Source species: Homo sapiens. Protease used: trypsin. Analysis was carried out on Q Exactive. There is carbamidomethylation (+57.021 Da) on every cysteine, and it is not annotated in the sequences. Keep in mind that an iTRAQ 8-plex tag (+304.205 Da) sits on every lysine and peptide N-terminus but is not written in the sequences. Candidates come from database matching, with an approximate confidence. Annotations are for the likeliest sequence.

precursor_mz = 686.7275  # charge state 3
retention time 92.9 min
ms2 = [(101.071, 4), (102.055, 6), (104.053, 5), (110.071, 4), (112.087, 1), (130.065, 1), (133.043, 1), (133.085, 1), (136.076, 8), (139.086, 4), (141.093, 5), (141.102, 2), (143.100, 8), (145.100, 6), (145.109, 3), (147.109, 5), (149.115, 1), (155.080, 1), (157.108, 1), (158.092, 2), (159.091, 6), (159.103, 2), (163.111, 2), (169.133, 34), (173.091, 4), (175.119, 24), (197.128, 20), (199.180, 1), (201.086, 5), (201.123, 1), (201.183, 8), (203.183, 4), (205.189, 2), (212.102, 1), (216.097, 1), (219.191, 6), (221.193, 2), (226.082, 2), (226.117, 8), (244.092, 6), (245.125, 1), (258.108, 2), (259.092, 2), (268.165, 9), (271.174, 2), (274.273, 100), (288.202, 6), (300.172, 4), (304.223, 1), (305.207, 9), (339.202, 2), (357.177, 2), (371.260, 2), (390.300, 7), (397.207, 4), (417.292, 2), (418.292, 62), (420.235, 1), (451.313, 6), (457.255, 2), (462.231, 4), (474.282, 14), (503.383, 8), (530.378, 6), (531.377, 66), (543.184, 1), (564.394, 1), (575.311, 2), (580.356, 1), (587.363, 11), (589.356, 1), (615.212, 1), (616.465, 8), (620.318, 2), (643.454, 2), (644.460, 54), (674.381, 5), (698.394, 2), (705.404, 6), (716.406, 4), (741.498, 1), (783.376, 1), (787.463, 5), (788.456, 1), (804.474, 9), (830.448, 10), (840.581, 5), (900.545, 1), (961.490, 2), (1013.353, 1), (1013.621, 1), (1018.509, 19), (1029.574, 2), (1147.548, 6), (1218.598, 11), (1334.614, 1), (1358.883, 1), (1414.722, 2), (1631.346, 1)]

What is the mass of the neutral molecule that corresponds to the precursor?
2057.161 Da [(m/z − 1.00728) × 3].

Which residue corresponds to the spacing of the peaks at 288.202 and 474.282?
The separation is 186.080, consistent with tryptophan (W) at residue mass 186.079.

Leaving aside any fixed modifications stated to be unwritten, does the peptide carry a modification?
No, none to report.

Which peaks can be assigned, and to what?
175.119 is y_1 +R, 288.202 is y_2 +L, 474.282 is y_3 +W, 587.363 is y_4 +I, 716.406 is y_5 +E, 830.448 is y_6 +N, 961.490 is y_7 +M, 1018.509 is y_8 +G, 1147.548 is y_9 +E, 1218.598 is y_10 +A, 1414.722 is y_12 +PV, 418.292 is b_1 +L, 531.377 is b_2 +L, 644.460 is b_3 +I, 840.581 is b_5 +PV, 157.108 is y_1-H2O, 158.092 is y_1-NH3, 271.174 is y_2-NH3, 457.255 is y_3-NH3, 698.394 is y_5-H2O, 390.300 is a_1, 503.383 is a_2, 616.465 is a_3, 169.133 is internal PV-CO, 173.091 is internal AE-CO, 197.128 is internal PV, 201.086 is internal AE, 216.097 is internal NE-CO, 226.082 is internal NE-H2O, 244.092 is internal NE, 258.108 is internal AEG, 268.165 is internal PVA, 300.172 is internal IW, 357.177 is internal NEI, 397.207 is internal PVAE, 102.055 is Imm-E, 104.053 is Imm-M, 112.087 is Imm-R-NH3, 159.091 is Imm-W

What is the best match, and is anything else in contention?
LLIPVAEGMNEIWLR (99%)

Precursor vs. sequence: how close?
Theoretical m/z 686.7290; mass error -2.1 ppm.

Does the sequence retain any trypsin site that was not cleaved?
There are none.